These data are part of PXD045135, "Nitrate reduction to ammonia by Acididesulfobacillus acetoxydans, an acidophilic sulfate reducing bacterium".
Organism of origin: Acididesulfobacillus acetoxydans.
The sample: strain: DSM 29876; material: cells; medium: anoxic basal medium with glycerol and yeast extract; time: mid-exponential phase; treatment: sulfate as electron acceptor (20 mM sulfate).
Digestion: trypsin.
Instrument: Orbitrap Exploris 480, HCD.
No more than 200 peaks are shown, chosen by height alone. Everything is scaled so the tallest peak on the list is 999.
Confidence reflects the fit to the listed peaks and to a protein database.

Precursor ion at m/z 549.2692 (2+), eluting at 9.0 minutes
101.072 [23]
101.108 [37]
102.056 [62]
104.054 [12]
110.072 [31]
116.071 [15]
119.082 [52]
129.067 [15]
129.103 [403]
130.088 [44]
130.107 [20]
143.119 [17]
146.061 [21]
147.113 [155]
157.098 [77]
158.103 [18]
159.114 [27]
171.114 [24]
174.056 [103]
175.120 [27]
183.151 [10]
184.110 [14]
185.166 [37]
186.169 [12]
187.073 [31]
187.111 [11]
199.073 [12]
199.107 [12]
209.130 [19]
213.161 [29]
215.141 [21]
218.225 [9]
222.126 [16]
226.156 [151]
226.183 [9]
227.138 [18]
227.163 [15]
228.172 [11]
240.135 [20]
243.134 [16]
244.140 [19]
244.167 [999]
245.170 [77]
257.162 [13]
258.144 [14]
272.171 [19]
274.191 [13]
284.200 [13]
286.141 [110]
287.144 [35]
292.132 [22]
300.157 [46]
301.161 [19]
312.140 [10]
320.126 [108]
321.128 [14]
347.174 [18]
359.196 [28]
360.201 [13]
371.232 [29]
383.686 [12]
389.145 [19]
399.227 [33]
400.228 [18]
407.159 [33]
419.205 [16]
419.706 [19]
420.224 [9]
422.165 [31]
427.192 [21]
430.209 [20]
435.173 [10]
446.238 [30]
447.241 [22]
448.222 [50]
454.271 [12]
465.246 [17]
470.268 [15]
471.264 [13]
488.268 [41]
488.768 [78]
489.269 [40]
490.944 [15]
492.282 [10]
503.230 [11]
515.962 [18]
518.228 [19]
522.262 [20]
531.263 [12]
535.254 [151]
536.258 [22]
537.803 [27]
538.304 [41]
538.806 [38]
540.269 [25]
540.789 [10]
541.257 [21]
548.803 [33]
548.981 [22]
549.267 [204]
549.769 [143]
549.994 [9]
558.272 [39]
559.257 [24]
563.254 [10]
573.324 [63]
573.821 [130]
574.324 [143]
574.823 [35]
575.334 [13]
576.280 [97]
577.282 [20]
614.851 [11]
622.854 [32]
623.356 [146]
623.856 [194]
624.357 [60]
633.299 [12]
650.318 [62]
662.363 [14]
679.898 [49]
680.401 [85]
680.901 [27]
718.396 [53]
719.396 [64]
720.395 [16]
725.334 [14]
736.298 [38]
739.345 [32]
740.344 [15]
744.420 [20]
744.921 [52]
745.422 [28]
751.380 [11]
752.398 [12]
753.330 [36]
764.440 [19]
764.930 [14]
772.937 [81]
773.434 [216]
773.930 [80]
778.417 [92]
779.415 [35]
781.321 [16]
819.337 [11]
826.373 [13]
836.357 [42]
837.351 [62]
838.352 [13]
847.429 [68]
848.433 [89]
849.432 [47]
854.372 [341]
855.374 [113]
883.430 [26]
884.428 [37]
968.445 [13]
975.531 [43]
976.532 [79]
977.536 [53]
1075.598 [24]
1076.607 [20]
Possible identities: {"TW(+31.99)KQYDPK": "90%"}
Calculated mass: 1096.5189 Da; Precursor mass error: +4.5 ppm; Share of listed intensity explained: 47%; Cleavages seen: 6 of 7; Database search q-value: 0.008; Organism: Acididesulfobacillus acetoxydans; Neutral mass: 1096.524 Da; Order not fixed by the main ion series: T1-W2
Fragment ions: 101.072 [imm Q] | 101.108 [imm K] | 129.103 [y1-H2O] | 130.088 [y1-NH3] | 130.107 [y1-H2O 13C] | 147.113 [y1] | 226.156 [y2-H2O] | 227.138 [y2-NH3] | 244.167 [y2] | 245.170 [y2 13C] | 292.132 [a2] | 320.126 [b2] | 321.128 [b2 13C] | 359.196 [y3] | 360.201 [y3 13C] | 407.159 [int QYD] | 420.224 [a3] | 430.209 [b3-H2O] | 448.222 [b3] | 522.262 [y4] | 535.254 [int KQYD] | 536.258 [int KQYD 13C] | 540.269 [precursor-H2O^2+] | 549.267 [precursor^2+] | 549.769 [precursor^2+ 13C] | 558.272 [b4-H2O] | 559.257 [b4-NH3] | 576.280 [b4] | 577.282 [b4 13C] | 650.318 [y5] | 739.345 [b5] | 740.344 [b5 13C] | 778.417 [y6] | 779.415 [y6 13C] | 826.373 [a6] | 836.357 [b6-H2O] | 837.351 [b6-NH3] | 838.352 [b6-NH3 13C] | 854.372 [b6] | 855.374 [b6 13C]